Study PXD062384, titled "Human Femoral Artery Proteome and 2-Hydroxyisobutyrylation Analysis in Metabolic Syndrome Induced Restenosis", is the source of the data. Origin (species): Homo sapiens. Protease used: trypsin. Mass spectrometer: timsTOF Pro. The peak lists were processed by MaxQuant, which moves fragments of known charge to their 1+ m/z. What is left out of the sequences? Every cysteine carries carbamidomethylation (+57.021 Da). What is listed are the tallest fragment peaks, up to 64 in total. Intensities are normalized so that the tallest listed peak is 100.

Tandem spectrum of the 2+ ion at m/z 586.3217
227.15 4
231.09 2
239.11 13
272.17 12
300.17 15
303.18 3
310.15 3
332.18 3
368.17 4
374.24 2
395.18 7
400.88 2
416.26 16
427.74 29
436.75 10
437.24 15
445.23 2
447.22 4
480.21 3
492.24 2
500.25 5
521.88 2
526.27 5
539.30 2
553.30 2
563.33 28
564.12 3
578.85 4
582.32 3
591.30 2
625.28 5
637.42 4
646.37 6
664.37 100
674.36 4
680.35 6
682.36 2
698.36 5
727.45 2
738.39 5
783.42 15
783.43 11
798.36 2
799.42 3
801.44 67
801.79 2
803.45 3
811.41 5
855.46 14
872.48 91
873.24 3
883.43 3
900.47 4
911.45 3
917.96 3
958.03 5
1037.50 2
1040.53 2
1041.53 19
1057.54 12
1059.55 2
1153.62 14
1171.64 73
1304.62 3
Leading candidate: LWAHTFLQR
Reliability: 99%
Elemental formula: C56H82N16O12 | Calculated monoisotopic mass: 1170.6298 Da | Precursor error: -0.8 ppm | Bonds covered: 6 of 8 | Measured neutral mass: 1170.629 Da | Order not shown by the fragments: L1-W2, Q8-R9
Labelled peaks:
  239.11 internal HT
  272.17 a2
  300.17 b2
  303.18 y2
  310.15 internal AHT
  395.18 internal WAH
  416.26 y3
  427.74 y7-H2O(2+)
  436.75 y7(2+)
  563.33 y4
  591.30 b5-H2O
  646.37 y5-H2O
  664.37 y5
  783.43 y6-H2O
  801.44 y6
  872.48 y7
  1040.53 y8-H2O
  1041.53 y8-NH3
  1171.64 p